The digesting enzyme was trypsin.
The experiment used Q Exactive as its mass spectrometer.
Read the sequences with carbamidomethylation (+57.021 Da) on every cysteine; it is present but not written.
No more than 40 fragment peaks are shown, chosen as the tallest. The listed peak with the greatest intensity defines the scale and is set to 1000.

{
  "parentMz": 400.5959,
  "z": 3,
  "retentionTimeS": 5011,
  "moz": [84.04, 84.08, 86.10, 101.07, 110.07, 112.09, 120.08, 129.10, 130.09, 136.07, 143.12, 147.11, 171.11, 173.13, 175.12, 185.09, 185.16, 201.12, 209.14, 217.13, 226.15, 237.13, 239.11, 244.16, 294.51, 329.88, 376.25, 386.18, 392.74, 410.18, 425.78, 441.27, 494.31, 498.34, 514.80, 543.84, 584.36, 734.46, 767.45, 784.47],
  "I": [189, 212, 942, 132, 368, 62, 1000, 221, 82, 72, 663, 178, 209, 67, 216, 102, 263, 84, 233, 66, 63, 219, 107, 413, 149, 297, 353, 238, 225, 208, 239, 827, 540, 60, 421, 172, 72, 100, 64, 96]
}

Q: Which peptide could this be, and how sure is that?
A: {"LVHVPRPLLR": 0.99}

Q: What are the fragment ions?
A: y1 175.12; y4 498.34; y6++ 376.25; y7++ 425.78; y8++ 494.31; y8+++ 329.88; y9++ 543.84; y6-NH3 734.46; a2 185.16; imm(L/I) 86.10; imm(H) 110.07; imm(R-NH3) 112.09